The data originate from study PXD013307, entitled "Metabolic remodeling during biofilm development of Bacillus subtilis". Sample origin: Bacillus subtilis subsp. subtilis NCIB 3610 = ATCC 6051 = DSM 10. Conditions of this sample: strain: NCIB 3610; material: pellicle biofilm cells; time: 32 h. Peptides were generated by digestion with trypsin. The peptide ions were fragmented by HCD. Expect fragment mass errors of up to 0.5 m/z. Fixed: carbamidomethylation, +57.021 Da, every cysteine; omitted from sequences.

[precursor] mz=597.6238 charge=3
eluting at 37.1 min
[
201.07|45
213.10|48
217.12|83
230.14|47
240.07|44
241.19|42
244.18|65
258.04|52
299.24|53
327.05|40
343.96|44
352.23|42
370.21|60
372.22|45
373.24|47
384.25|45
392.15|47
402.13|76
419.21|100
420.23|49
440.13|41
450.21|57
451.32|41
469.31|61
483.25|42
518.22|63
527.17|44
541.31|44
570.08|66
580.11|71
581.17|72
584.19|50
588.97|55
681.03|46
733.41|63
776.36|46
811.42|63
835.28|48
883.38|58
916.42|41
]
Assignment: GIIM(ox)STHCVEEVPFR (highly likely, 90%)
Chemical formula: C77H123N21O24S2; Matched intensity: 11%; Protein's organism: Bacillus subtilis; Residues whose order the peaks leave open: G1-M4, S5-C8, E10-V12, P13-R15
Fragment annotation:
419.21	y3
681.03	y11++
776.36	y6
916.42	b8